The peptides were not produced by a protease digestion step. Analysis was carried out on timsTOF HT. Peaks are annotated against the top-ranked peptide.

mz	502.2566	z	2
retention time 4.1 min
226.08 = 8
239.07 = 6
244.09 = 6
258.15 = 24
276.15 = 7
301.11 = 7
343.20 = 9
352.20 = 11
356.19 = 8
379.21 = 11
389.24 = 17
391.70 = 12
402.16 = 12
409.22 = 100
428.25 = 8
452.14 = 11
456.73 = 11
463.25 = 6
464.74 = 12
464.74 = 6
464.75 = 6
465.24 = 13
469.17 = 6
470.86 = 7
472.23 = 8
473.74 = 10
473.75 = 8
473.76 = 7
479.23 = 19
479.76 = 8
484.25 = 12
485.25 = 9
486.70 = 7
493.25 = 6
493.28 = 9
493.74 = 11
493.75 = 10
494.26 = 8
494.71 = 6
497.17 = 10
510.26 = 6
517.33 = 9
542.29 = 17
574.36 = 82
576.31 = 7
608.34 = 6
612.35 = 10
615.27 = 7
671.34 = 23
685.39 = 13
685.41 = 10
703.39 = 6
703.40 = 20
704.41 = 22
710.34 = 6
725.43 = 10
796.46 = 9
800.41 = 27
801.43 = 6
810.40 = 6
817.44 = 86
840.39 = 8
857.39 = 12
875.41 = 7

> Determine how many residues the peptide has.
Its length is 9 residues.

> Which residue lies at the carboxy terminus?
Residue: lysine (K).

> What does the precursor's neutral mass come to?
Result 1002.499 Da; calc: (m/z − 1.00728) × 2.

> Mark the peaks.
| m/z | ion |
|---|---|
| 389.24 | y3 |
| 517.33 | y4 |
| 574.36 | y5 |
| 703.39 | y6 |
| 352.20 | y6^2 |
| 817.44 | y7 |
| 409.22 | y7^2 |
| 473.75 | y8^2 |
| 301.11 | b3 |
| 615.27 | b6 |
| 857.39 | b8 |
| 258.15 | y2-H2O |
| 685.39 | y6-H2O |
| 343.20 | y6-H2O^2 |
| 800.41 | y7-NH3 |
| 464.74 | y8-H2O^2 |
| 465.24 | y8-NH3^2 |
| 469.17 | b5-H2O |
| 710.34 | b7-H2O |
| 840.39 | b8-NH3 |
| 493.25 | parent-H2O^2 |
| 493.74 | parent-NH3^2 |
| 226.08 | internal-EN-H2O |
| 244.09 | internal-EN |
| 428.25 | internal-EGKL |

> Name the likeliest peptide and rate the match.
GENEGKLEK [confident, 99%]